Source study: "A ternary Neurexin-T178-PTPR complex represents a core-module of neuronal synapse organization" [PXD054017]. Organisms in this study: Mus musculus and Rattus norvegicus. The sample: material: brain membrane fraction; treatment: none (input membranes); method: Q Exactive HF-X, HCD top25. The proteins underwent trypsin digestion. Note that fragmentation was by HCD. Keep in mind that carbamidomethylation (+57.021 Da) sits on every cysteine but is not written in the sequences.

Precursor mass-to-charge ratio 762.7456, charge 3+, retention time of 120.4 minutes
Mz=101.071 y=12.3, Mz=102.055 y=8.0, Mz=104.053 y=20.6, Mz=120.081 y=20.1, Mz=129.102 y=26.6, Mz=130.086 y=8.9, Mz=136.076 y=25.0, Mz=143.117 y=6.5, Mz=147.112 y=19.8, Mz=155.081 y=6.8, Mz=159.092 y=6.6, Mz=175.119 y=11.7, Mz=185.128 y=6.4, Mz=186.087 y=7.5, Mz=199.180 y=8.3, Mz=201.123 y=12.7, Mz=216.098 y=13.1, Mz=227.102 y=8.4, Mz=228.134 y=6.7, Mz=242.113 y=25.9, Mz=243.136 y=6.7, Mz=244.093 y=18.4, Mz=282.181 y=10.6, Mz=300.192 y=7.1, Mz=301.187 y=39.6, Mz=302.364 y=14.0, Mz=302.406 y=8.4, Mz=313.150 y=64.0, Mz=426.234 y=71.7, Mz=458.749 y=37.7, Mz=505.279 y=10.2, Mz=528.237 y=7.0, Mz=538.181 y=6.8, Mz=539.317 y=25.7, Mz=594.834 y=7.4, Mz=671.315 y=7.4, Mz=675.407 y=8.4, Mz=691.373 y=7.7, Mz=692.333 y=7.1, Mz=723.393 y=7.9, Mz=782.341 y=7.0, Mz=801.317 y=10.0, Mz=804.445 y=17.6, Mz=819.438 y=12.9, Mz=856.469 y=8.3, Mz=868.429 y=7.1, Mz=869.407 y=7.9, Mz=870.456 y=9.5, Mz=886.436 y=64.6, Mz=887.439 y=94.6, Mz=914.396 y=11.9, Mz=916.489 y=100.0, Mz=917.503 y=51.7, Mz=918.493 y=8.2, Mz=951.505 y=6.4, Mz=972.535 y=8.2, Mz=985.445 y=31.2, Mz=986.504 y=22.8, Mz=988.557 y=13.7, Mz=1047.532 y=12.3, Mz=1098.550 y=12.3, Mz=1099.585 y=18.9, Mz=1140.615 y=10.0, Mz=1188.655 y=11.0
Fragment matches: y1 +K at 147.112; y4 +CVV at 505.279; y6 +SV at 691.373; y8 +GA at 819.438; y9 +P at 916.489; y9^2 at 458.749; y10 +M at 1047.532; b2 +LS at 201.123; b3 +V at 300.192; b8 at 856.469; b11 +VGQ at 1140.615; y1-H2O at 129.102; y1-NH3 at 130.086; b3-H2O at 282.181; GAS internal at 216.098; PGAS internal at 313.150; imm. Q at 101.071; imm. M at 104.053; y9 M+1 at 917.503; y9 M+2 at 918.493
Peptide matches: {"LSVLTVQDVGQVMPGASVCVVK": "90%"}
Molecular formula: C99H172N26O31S2 | Theoretical neutral mass: 2285.2123 Da | Share of listed intensity explained: 38% | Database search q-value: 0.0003